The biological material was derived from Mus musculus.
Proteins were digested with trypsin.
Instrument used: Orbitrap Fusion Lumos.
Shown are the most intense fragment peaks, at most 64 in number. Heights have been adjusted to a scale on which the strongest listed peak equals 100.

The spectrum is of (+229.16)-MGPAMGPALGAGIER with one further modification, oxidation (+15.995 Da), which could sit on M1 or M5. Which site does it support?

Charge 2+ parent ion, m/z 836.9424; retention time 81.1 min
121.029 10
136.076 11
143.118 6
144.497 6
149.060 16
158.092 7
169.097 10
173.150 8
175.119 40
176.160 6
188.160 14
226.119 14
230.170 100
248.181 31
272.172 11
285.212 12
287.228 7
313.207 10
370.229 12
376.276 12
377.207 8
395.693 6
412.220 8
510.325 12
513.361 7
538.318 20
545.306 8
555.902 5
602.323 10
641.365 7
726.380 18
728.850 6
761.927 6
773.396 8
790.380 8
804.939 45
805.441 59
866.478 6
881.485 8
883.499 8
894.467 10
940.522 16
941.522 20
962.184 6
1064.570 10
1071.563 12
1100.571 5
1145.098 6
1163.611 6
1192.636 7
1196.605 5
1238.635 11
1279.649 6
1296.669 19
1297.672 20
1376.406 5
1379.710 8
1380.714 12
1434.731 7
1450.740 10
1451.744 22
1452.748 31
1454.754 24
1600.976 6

(+229.16)-M(+15.99)GPAMGPALGAGIER, with M1 as the site. The ions b1 at 377.207 and y14 at 1296.669 fit M1 and not M5.

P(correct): 99%
Peak assignments:
intact tag: 230.170
parent-CH4SO²⁺ iso1: 805.441
parent-CH4SO²⁺: 804.939
y1: 175.119
y14 iso1: 1297.672
b4-CH4SO: 538.318
y14: 1296.669
b6-CH4SO: 726.380
y10: 940.522
b9: 1071.563
b2-CH4SO: 370.229
b12-H2O: 1238.635
b8-CH4SO: 894.467
b10-CH4SO: 1064.570
b4: 602.323
y9: 883.499
b1: 377.207
b6: 790.380
y5: 545.306
y1-NH3: 158.092
b12-CH4SO: 1192.636
y14-NH3: 1279.649
y9-NH3: 866.478